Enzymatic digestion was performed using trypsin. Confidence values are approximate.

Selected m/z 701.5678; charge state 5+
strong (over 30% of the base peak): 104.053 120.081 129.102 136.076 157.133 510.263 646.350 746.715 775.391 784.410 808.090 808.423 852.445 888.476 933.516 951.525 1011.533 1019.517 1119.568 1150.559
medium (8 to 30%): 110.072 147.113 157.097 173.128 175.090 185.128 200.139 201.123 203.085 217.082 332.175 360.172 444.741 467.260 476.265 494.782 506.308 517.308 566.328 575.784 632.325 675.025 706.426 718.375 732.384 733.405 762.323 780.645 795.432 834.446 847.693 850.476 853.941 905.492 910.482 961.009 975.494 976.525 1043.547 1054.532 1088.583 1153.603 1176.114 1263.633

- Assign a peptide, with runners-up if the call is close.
  VGVLHSLSGTMAISETTLKDTMLMLIDEQNKK - 99%

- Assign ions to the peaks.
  {"y1": 147.113, "y4": 517.308, "y5": 646.350, "y12^2": 732.384, "y14^2": 853.941, "y15^2": 910.482, "y16^2": 961.009, "y17^2": 1011.533, "y19^2": 1119.568, "y19^3": 746.715, "y20^2": 1176.114, "y20^3": 784.410, "y21^3": 808.090, "b2": 157.097, "b5": 506.308, "b7": 706.426, "b9": 850.476, "b10": 951.525, "b10^2": 476.265, "b12": 1153.603, "b10-H2O": 933.516, "b10-H2O^2": 467.260, "a2": 129.102, "internal-AI-CO": 157.133, "internal-SL-CO": 173.128, "internal-MA-CO": 175.090, "internal-AI": 185.128, "internal-SL": 201.123, "internal-MA": 203.085, "internal-SE": 217.082, "M immonium": 104.053, "H immonium": 110.072, "y21^3 M+1": 808.423}

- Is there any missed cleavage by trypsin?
  Count: 2. Location: after K19 and K31.